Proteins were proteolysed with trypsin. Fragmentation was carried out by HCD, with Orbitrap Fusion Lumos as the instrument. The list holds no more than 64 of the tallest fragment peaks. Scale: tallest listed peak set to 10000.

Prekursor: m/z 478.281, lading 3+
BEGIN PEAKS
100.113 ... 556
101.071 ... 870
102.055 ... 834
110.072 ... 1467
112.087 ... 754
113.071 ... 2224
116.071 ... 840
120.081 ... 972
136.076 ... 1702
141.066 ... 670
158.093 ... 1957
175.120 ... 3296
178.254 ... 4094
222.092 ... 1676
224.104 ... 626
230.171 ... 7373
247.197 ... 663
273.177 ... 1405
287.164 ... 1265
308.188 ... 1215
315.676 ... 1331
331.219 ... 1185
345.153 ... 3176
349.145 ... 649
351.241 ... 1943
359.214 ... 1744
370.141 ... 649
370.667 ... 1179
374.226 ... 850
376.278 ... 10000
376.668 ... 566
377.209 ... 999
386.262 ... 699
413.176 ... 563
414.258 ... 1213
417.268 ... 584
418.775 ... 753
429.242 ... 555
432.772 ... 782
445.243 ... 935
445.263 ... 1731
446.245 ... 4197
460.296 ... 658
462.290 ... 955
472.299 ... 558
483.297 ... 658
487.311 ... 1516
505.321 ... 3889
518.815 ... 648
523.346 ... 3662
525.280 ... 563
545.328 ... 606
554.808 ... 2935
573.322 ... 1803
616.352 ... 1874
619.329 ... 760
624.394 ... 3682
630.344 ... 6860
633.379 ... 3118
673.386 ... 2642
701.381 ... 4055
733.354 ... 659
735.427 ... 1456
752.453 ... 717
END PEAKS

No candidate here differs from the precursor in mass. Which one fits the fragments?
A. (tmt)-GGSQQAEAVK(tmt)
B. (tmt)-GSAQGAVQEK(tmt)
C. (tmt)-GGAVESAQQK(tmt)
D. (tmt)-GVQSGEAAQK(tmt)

B. Matches among the b and y ions: 1 for A, 8 for B, 1 for C and 2 for D.

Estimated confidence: confident, 99%
Annotated peaks:
376.278 → y_1+
505.321 → y_2+
633.379 → y_3+
374.226 → b_2+
445.263 → b_3+
573.322 → b_4+
630.344 → b_5+
701.381 → b_6+
487.311 → y_2-H2O+
616.352 → y_3-NH3+
308.188 → y_3-H2O++
417.268 → a_3+
545.328 → a_4+
673.386 → a_6+
101.071 → imm(Q)
102.055 → imm(E)
230.171 → whole tag